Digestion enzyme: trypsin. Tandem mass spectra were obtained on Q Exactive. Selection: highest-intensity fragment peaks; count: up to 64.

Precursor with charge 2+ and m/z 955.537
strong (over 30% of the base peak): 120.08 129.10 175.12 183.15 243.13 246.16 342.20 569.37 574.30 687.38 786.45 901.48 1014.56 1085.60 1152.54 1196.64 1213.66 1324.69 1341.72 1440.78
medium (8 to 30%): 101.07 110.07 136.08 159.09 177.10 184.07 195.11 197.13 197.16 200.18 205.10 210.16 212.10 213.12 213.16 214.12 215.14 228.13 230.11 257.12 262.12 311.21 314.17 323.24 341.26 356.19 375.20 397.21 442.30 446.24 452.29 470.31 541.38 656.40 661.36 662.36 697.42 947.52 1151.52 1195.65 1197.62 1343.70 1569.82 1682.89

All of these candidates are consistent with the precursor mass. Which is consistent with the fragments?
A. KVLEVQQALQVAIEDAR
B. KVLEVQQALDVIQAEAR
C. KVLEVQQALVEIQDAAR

The answer is B, KVLEVQQALDVIQAEAR.

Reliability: very high, 99%
Annotated peaks:
- y1, 175.12
- y2, 246.16
- y3, 375.20
- y4, 446.24
- y5, 574.30
- y6, 687.38
- y7, 786.45
- y8, 901.48
- y9, 1014.56
- y10, 1085.60
- y11, 1213.66
- y12, 1341.72
- y13, 1440.78
- y14, 1569.82
- b3, 341.26
- b5, 569.37
- b6, 697.42
- y11-H2O, 1195.65
- y11-NH3, 1196.64
- y12-NH3, 1324.69
- y12-H2O++, 662.36
- b2-H2O, 210.16
- b3-H2O, 323.24
- b4-H2O, 452.29
- a2, 200.18
- internal-VL, 213.16
- internal-LE-CO, 215.14
- internal-VQ, 228.13
- internal-LE, 243.13
- internal-QQ, 257.12
- internal-VLE, 342.20
- internal-VQQ, 356.19
- Imm-Q, 101.07